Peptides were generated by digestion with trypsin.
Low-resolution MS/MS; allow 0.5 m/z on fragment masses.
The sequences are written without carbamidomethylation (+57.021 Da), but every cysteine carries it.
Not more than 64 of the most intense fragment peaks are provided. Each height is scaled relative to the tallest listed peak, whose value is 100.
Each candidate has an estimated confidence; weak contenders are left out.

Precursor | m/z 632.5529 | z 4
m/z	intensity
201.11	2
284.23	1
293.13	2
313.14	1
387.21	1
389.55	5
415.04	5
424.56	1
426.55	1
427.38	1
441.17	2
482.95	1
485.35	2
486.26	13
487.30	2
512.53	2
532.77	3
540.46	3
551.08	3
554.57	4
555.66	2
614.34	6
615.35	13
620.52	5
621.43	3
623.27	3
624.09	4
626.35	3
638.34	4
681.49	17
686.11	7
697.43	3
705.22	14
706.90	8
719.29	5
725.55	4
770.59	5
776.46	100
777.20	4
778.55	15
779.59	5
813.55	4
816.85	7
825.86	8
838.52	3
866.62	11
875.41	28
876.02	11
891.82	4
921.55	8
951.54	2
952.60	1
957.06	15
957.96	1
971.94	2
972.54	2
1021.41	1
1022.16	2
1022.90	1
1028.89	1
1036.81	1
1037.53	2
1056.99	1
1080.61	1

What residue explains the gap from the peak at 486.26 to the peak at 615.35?
The difference is 129.09, which corresponds to glutamate (E), residue mass 129.04.

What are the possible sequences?
TVGDVIGQYHPHGDSSVYEAMVR(+10.01)
Chance of being right: 0.99

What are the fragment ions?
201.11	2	b2
284.23	1	?
293.13	2	?
313.14	1	?
387.21	1	?
389.55	5	?
415.04	5	?
424.56	1	?
426.55	1	?
427.38	1	?
441.17	2	?
482.95	1	?
485.35	2	?
486.26	13	y4
487.30	2	y4 isotope
512.53	2	?
532.77	3	?
540.46	3	?
551.08	3	?
554.57	4	?
555.66	2	?
614.34	6	?
615.35	13	y5
620.52	5	?
621.43	3	?
623.27	3	?
624.09	4	?
626.35	3	?
638.34	4	?
681.49	17	?
686.11	7	?
697.43	3	?
705.22	14	b20+++
706.90	8	?
719.29	5	?
725.55	4	?
770.59	5	?
776.46	100	y21+++
777.20	4	?
778.55	15	y6
779.59	5	y6 isotope
813.55	4	?
816.85	7	?
825.86	8	b16++
838.52	3	?
866.62	11	b17-H2O++
875.41	28	b17++
876.02	11	?
891.82	4	?
921.55	8	?
951.54	2	?
952.60	1	?
957.06	15	b18++
957.96	1	?
971.94	2	?
972.54	2	?
1021.41	1	?
1022.16	2	?
1022.90	1	?
1028.89	1	?
1036.81	1	?
1037.53	2	?
1056.99	1	?
1080.61	1	?

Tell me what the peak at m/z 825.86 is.
m/z 825.86 is identified as b16++, representing the first 16 residues (TVGDVIGQYHPHGDSS), charge 2+.

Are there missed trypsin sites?
Zero.

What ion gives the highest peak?
The peak at m/z 776.46 comes from y21+++, that is, the last 21 residues (GDVIGQYHPHGDSSVYEAMVR), charge 3+.

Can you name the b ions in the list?
b2, b16, b17, b18 and b20.